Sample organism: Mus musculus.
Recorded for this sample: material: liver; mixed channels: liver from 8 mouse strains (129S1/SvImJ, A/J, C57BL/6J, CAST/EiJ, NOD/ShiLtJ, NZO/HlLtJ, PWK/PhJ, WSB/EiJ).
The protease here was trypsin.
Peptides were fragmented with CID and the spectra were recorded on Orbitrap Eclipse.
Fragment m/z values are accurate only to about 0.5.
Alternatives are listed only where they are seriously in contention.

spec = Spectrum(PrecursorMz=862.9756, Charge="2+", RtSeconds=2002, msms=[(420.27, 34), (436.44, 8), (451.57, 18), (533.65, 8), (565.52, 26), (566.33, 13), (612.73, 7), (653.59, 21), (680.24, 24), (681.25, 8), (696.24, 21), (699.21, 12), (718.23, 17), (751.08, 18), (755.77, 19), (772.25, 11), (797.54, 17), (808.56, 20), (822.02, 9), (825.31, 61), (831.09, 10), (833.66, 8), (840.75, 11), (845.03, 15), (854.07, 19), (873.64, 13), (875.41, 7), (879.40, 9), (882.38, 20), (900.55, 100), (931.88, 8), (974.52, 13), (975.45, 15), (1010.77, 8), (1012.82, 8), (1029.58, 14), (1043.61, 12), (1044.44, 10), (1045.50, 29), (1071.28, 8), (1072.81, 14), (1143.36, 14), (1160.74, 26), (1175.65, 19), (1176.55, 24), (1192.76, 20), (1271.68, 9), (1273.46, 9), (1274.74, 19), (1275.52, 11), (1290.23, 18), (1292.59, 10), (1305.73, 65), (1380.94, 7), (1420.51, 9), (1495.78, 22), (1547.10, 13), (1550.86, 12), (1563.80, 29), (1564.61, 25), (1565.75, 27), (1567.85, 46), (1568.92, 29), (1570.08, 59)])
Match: [TMTpro]-DLYEPTHGGK[TMTpro]
How sure: good, 95%
Next best: n/a
Modified residues: a TMTpro tag on the N-terminus and a TMTpro tag on K10
Molecular formula: C65[13C]14H123N15[15N]4O23
Theoretical neutral mass: 1723.9390 Da
Mass error: -1.4 ppm
Backbone bonds with an ion: 6 of 9
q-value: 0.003
Measured neutral mass: 1723.937 Da
Identified fragments: b1 = 420.27, b2 = 533.65, y3 = 565.52, y3 isotope = 566.33, y9 2+ = 653.59, b3 = 696.24, a4 = 797.54, b4 = 825.31, precursor-H2O 2+ = 854.07, y6 = 900.55, y7 = 1029.58, b7 = 1160.74, y8-NH3 = 1175.65, y8 = 1192.76, b9 = 1274.74, y9 = 1305.73